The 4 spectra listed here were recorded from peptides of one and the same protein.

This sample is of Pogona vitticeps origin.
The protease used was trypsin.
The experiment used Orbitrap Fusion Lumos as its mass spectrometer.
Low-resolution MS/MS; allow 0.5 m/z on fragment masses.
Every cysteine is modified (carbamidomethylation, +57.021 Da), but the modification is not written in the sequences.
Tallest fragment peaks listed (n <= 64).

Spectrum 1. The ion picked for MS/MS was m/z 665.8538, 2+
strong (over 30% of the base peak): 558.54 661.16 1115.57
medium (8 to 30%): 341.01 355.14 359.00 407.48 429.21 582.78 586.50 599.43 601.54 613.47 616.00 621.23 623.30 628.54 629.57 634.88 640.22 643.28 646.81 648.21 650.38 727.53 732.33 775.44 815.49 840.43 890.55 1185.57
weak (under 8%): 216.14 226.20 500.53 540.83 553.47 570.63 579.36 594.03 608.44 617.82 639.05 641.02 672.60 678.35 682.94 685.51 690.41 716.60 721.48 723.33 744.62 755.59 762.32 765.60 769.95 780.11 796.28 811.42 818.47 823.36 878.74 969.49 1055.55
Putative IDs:
  SKPQYKPPEEK, probability 0.99
What each peak is: 558.54 = y9^2+ | 1115.57 = y9 | 599.43 = y5 | 890.55 = y7 | 613.47 = y10-H2O^2+ | 586.50 = b5-H2O | 727.53 = y6 | 732.33 = b6 | 811.42 = b7-H2O | 216.14 = b2 | 1055.55 = b9

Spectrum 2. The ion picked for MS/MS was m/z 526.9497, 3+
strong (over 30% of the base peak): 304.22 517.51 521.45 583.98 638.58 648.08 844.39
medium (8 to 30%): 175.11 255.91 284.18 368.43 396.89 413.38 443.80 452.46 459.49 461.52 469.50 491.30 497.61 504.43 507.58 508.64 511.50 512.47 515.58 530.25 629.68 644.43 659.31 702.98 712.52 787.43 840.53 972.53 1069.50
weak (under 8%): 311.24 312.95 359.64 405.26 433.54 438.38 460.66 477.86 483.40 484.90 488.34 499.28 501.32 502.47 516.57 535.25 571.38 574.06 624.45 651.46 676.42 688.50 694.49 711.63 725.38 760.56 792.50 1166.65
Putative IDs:
  RKKPPQGQEPEER, probability 0.99
What each peak is: 638.58 = b11^2+ | 648.08 = y11^2+ | 844.39 = y7 | 304.22 = y2 | 583.98 = y10^2+ | 530.25 = y4 | 368.43 = b6^2+ | 702.98 = b12^2+ or y12-H2O^2+ | 659.31 = y5 | 255.91 = b4^2+ | 413.38 = b3 | 396.89 = b7^2+ | 787.43 = y6 | 175.11 = y1 | 1069.50 = y9 | 972.53 = y8 | 574.06 = b10^2+ | 477.86 = y8-H2O^2+ | 1166.65 = y10 | 535.25 = y9^2+ | 792.50 = b7

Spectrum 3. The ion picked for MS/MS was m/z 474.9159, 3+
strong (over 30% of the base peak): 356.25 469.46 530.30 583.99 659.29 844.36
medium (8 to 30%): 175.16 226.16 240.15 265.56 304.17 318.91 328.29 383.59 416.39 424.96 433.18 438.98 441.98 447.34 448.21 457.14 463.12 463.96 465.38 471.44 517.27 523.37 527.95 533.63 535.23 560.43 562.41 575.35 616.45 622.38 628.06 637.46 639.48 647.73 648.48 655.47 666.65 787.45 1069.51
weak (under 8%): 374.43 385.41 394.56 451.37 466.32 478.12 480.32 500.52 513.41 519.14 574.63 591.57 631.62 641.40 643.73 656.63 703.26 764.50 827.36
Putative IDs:
  KKPPQGQEPEER, probability 0.99
What each peak is: 583.99 = y10^2+ | 530.30 = y4 | 844.36 = y7 | 659.29 = y5 | 535.23 = y9^2+ | 647.73 = y11^2+ | 304.17 = y2 | 560.43 = b10^2+ | 562.41 = b5-NH3 | 175.16 = y1 | 240.15 = b2-NH3 | 433.18 = y3 | 787.45 = y6 | 318.91 = b6^2+ | 447.34 = b8^2+ | 1069.51 = y9 | 226.16 = b4^2+ | 827.36 = y7-NH3 | 385.41 = y6-H2O^2+ | 451.37 = b4 | 764.50 = b7 | 641.40 = y5-H2O | 394.56 = y6^2+

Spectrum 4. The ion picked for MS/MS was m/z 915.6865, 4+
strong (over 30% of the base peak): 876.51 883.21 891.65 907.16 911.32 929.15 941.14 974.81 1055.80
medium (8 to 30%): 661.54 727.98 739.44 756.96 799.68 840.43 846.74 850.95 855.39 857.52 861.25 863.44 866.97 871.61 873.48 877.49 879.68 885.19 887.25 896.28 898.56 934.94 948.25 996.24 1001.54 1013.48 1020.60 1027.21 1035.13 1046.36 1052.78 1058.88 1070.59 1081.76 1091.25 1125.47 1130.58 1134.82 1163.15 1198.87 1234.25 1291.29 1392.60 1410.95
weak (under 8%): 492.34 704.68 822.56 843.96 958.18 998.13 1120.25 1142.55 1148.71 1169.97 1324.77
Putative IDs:
  ATSGAVDHTPAAGGAGASAGGTKGGHASSKEHPTADSVMR, probability 0.99
What each peak is: 911.32 = prec-H2O^4+ | 941.14 = y31^3+ | 929.15 = b32^3+ | 876.51 = y8 | 1055.80 = y21^2+ | 974.81 = y32^3+ | 883.21 = b31^3+ or b22^2+ | 1091.25 = y22^2+ | 840.43 = b9 | 1134.82 = y23^2+ | 1058.88 = y34^3+ | 861.25 = y28^3+ | 1198.87 = y25^2+ | 1027.21 = y20^2+ | 1013.48 = y9 | 739.44 = b8 | 756.96 = y23^3+ | 1410.95 = y31^2+ | 877.49 = y8 iso1 | 1291.29 = y28^2+ | 1392.60 = b17 or b32^2+ | 799.68 = y25^3+ | 727.98 = y22^3+ | 1234.25 = y26^2+ | 661.54 = b16^2+ | 822.56 = b9-H2O | 1142.55 = y10 | 492.34 = y4 | 1169.97 = y24^2+

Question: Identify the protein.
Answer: Microtubule-associated protein 6 (MAP6, A0A6J0V473).

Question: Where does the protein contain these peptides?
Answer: ATSGAVDHTPAAGGAGASAGGTKGGHASSKEHPTADSVMR (81-120), RKKPPQGQEPEER (197-209), KKPPQGQEPEER (198-209), SKPQYKPPEEK (300-310).

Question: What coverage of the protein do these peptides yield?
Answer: The protein has 465 residues and they cover 64 of them (14%).